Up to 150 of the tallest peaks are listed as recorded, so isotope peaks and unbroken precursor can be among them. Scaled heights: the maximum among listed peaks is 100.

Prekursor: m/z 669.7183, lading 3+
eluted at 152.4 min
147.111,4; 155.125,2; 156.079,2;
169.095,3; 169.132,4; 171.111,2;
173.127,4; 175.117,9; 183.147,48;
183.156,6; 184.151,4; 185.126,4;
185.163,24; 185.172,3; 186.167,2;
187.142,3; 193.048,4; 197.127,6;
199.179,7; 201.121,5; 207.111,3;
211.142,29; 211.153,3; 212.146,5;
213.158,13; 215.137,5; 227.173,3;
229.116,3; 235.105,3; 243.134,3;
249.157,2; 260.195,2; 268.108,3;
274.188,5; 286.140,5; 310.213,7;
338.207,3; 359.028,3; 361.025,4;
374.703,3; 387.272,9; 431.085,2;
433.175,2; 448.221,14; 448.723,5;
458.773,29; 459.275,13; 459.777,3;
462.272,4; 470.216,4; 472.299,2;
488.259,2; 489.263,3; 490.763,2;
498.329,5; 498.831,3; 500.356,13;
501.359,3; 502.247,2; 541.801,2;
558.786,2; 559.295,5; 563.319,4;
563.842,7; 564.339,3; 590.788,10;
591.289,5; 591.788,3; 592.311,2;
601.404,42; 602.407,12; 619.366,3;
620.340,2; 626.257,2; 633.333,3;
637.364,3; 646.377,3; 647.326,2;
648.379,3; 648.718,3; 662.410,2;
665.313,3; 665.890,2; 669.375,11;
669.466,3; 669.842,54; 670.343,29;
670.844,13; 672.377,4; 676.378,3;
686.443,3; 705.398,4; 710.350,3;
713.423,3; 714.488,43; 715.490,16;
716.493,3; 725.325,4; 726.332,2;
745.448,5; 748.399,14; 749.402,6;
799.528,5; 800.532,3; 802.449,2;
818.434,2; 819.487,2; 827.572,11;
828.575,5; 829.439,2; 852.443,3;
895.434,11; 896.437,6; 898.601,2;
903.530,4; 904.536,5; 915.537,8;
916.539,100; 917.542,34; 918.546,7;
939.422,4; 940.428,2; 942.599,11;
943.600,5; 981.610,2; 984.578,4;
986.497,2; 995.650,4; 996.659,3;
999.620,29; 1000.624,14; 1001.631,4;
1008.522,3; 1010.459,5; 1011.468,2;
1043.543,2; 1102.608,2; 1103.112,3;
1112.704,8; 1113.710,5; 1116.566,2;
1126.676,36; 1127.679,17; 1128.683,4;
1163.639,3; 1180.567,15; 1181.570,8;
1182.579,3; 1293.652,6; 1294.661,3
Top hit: KVSFTGQM[+15.9949]LGDILTLLVR
P(correct): 99%
PTMs: oxidation on M8; Molecular formula: C90H155N23O26S; Calculated mass: 2006.1234 Da; Precursor mass error: +4.8 ppm; Explained intensity: 37%; Bond coverage: 14 of 17; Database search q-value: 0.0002; Protein match: Small ribosomal subunit protein mS39 (Ptcd3, A1Z9A8); Protein positions: 543-560; Observed mass: 2006.133 Da
Fragment annotation:
- 175.117: y1+
- 274.188: y2+
- 387.272: y3+
- 500.356: y4+
- 601.404: y5+
- 714.488: y6+
- 827.572: y7+
- 942.599: y8+
- 999.620: y9+
- 1112.704: y10+
- 462.272: b4+
- 563.319: b5+
- 620.340: b6+
- 748.399: b7+
- 374.703: b7++
- 895.434: b8+
- 448.221: b8++
- 1008.522: b9+
- 1180.567: b11+
- 590.788: b11++
- 1293.652: b12+
- 647.326: b12++
- 981.610: y9-H2O+
- 211.142: b2-NH3+
- 1116.566: b11-CH4SO+
- 648.379: precursor-CH4SO+++
- 286.140: internal-LGD
- 433.175: internal-M[+15.9949]LGD
- 212.146: b2-NH3+ M+1
- 448.723: b8++ M+1
- 501.359: y4+ M+1
- 591.289: b11++ M+1
- 591.788: b11++ M+2
- 602.407: y5+ M+1
- 648.718: precursor-CH4SO+++ M+1
- 715.490: y6+ M+1
- 716.493: y6+ M+2
- 749.402: b7+ M+1
- 828.575: y7+ M+1
- 896.437: b8+ M+1
- 943.600: y8+ M+1
- 1000.624: y9+ M+1
- 1001.631: y9+ M+2
- 1113.710: y10+ M+1
- 1181.570: b11+ M+1
- 1182.579: b11+ M+2
- 1294.661: b12+ M+1

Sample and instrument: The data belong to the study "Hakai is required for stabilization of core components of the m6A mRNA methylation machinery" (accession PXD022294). The origin of the sample is Drosophila melanogaster. Experimental condition: strain: S2R+; material: cells; silac mix: Hakai knockdown (heavy) vs lacZ control knockdown (light), forward. Proteins were proteolysed with trypsin. Tandem mass spectra were obtained on Q Exactive Plus by means of HCD fragmentation.